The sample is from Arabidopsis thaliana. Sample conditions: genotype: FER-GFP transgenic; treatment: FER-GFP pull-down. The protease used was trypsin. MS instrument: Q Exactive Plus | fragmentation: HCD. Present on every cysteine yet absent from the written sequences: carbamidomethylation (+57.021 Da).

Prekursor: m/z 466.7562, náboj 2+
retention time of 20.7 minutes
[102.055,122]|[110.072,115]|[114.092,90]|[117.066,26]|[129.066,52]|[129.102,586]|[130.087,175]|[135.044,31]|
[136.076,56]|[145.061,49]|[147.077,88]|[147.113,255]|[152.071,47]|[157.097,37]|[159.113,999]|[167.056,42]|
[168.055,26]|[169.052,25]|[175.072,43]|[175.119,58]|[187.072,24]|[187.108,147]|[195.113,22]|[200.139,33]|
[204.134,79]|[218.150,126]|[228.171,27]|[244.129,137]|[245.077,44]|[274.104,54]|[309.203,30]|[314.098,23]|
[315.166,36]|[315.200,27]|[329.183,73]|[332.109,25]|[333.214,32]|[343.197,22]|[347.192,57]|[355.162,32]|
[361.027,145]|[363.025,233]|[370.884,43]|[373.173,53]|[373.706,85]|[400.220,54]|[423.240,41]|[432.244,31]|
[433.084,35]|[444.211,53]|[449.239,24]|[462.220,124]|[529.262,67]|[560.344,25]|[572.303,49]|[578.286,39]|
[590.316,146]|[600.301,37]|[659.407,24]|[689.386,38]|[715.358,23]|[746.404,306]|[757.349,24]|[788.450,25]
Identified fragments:
y1 +K	147.11
y2 +A	218.15
y3 +E	347.19
y4 +D	462.22
y5 +K	590.32
y6 +V	689.39
y7 +G	746.40
y7 2+	373.71
y8 2+ +V	423.24
b2 +SV	187.11
b3 +G	244.13
b4 +V	343.20
b7 +KDE	715.36
y1-H2O	129.10
y1-NH3	130.09
y2-H2O	200.14
y3-H2O	329.18
y4-H2O	444.21
y5-H2O	572.30
a2	159.11
a4	315.20
internal-VG	157.10
internal-VK	228.17
internal-DE	245.08
internal-KDE-H2O	355.16
internal-KDE	373.17
internal-GVKD	400.22
imm E	102.06
Ranked matches:
#1 SVGVKDEAK (very high, 99%)
Modified residues: none | Chemical formula: C39H69N11O15 | Theoretical neutral mass: 931.4975 Da | Intensity explained: 68% | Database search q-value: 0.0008 | Neutral mass: 931.498 Da